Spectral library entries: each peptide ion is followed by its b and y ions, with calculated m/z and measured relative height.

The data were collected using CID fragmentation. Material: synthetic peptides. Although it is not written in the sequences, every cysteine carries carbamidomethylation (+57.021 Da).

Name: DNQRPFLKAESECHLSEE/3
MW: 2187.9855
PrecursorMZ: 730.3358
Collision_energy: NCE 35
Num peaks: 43
230.077 2 b_2
257.622 1 b_4^2+
277.103 11 y_2
306.148 2 b_5^2+
358.136 5 b_3
364.135 7 y_3
379.683 6 b_6^2+
387.658 6 y_6^2+
436.225 4 b_7^2+
452.179 4 y_7^2+
495.695 6 y_8^2+
500.272 10 b_8^2+
514.237 29 b_4
535.791 33 b_9^2+
560.217 12 y_9^2+
595.735 6 y_10^2+
600.312 58 b_10^2+
611.290 18 b_5
614.278 18 y_5
643.828 8 b_11^2+
659.783 11 y_11^2+
708.349 82 b_12^2+
716.325 30 y_12^2+
758.358 13 b_6
774.309 24 y_6
788.365 19 b_13^2+
789.859 11 y_13^2+
838.385 16 y_14^2+
856.894 87 b_14^2+
871.442 40 b_7
903.351 12 y_7
913.436 100 b_15^2+
916.436 11 y_15^2+
956.952 75 b_16^2+
980.465 6 y_16^2+
990.383 29 y_8
999.537 14 b_8
1021.473 36 b_17^2+
1070.574 17 b_9
1119.426 19 y_9
1190.463 16 y_10
1199.617 7 b_10
1286.649 1 b_11

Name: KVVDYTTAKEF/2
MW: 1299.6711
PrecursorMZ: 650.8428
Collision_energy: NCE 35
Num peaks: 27
228.171 5 b_2
295.129 3 y_2
298.158 2 y_5^2+
327.239 7 b_3
348.682 2 y_6^2+
404.216 2 b_7^2+
423.224 11 y_3
430.213 8 y_7^2+
439.735 2 b_8^2+
442.266 47 b_4
494.261 9 y_4
503.782 5 b_9^2+
537.261 3 y_9^2+
568.303 100 b_10^2+
586.795 6 y_10^2+
595.309 11 y_5
605.329 14 b_5
696.356 16 y_6
706.377 9 b_6
807.425 12 b_7
859.420 56 y_7
878.462 51 b_8
974.447 36 y_8
1006.557 52 b_9
1073.515 45 y_9
1135.599 1 b_10
1172.583 23 y_10

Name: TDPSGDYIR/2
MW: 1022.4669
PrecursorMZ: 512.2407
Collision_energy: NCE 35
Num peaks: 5
217.082 5 b_2
404.203 100 y_7^2+
623.315 2 y_5
710.347 1 y_6
807.400 17 y_7